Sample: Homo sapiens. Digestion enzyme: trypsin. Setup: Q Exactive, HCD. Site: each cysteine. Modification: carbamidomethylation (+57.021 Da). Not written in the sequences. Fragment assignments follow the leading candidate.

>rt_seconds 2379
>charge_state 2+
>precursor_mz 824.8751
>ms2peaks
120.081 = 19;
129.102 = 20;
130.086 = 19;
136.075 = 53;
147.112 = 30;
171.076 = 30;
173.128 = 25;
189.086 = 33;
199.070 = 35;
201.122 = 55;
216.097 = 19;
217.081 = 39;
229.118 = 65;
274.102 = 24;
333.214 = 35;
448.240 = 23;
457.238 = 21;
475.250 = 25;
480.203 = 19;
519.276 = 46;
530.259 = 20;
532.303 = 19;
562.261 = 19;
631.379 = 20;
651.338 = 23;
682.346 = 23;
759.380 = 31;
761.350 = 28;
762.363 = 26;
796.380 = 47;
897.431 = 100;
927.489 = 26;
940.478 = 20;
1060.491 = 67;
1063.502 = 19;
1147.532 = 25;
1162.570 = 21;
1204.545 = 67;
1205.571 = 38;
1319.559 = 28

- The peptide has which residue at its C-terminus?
  That is lysine (K).

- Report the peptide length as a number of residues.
  15 residues.

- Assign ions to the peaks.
  147.112	y1
333.214	y3
448.240	y4
519.276	y5
682.346	y6
1147.532	y11
201.122	b2
129.102	y1-18
130.086	y1-17
173.128	a2
274.102	internal-ADS
136.075	imm. Y

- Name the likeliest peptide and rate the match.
  #1 ISWDGGSTYYADSVK (prob. 99%)

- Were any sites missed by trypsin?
  Count: 0.

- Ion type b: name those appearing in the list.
  b2.